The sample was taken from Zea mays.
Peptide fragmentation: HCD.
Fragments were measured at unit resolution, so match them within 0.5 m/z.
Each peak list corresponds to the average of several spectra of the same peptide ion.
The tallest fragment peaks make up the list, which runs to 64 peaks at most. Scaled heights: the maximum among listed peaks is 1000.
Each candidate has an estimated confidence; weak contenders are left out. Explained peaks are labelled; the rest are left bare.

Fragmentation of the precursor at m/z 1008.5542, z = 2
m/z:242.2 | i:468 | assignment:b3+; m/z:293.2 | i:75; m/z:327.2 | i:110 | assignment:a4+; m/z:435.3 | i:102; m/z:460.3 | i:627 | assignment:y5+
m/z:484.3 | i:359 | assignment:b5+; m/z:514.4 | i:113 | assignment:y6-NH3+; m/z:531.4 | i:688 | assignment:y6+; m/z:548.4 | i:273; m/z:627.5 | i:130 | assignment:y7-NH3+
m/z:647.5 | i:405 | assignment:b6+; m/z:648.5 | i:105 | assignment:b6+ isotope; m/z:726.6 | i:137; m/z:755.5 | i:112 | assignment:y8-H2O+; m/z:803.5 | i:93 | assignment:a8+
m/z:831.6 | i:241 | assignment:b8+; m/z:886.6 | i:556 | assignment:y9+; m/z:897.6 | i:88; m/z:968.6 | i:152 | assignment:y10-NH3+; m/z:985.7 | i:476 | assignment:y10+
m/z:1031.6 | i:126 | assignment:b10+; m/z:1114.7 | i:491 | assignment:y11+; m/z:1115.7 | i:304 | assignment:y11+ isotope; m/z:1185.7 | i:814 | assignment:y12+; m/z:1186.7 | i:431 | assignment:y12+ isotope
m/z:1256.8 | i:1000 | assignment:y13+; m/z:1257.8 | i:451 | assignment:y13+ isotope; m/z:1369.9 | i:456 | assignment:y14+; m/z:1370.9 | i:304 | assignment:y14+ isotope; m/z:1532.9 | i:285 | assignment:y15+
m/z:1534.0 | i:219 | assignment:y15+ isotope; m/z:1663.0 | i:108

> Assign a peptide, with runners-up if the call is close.
AAVLEYLAAEVLELAGNAAK
ID confidence: firm, 99%

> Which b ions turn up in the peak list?
b3, b5, b6, b8 and b10.

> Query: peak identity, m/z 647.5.
m/z 647.5, ion b6+, the first 6 residues (AAVLEY), charge 1+.

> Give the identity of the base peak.
The ion y13+ gives the peak at m/z 1256.8; it corresponds to the last 13 residues (AAEVLELAGNAAK), charge 1+.